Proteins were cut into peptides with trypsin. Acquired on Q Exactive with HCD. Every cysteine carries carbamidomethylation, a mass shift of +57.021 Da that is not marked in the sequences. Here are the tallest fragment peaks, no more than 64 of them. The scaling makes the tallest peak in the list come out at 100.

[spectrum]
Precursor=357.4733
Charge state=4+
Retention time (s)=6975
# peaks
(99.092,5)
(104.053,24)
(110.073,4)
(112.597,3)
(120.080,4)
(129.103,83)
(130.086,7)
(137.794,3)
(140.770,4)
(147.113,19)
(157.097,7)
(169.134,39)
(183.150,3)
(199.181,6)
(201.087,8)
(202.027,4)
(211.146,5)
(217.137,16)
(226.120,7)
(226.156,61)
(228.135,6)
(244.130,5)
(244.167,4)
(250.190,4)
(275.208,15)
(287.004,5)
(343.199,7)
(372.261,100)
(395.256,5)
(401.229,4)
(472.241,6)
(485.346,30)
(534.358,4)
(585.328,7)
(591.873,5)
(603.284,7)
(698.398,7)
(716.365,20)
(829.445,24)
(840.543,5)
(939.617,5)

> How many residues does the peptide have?
12 amino acid residues.

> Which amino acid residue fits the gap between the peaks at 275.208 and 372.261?
The gap is 97.053, which matches proline (P), residue mass 97.053.

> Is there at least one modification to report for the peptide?
None.

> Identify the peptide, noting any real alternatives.
LMDKVELLLPKK
Est. probability: 0.99

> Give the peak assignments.
104.05 [immonium M], 129.10 [y1-H2O], 130.09 [y1-NH3], 147.11 [y1], 217.14 [a2], 226.16 [internal PK], 244.13 [internal DK], 275.21 [y2], 343.20 [internal DKV], 372.26 [y3], 472.24 [internal DKVE], 485.35 [y4], 534.36 [y9^2], 591.87 [y10^2], 716.37 [b6], 829.45 [b7], 840.54 [y7], 939.62 [y8]